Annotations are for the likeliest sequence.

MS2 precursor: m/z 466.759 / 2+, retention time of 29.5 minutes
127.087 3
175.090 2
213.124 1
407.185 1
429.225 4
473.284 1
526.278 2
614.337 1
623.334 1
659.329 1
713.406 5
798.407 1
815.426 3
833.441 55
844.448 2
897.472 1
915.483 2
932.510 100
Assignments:
y4	473.284
b6	659.329
b7	815.426
y6-NH3	713.406
y7-NH3	844.448
b7-NH3	798.407
a2	175.090
precursor	932.510
Possible peptides:
- AMTRAQRV - fairly confident, 90%
Elemental formula: C37H69N15O11S
Calculated monoisotopic mass: 931.5022 Da
Explained intensity: 62%
Bonds covered: 3 of 7
Protein: Catenin beta-1 (CTNNB1, P35222)
Location: 87-94
Organism: Homo sapiens
Measured neutral mass: 931.503 Da

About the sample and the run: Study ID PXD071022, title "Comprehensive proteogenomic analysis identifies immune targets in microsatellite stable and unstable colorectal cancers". The material is from Homo sapiens. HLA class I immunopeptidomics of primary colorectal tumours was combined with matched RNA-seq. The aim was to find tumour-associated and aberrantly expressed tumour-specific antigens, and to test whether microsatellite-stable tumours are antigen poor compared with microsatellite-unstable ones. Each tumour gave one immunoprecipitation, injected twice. Keep in mind that nobody digested this sample with a protease before measuring it. Note that the instrument was Orbitrap Ascend.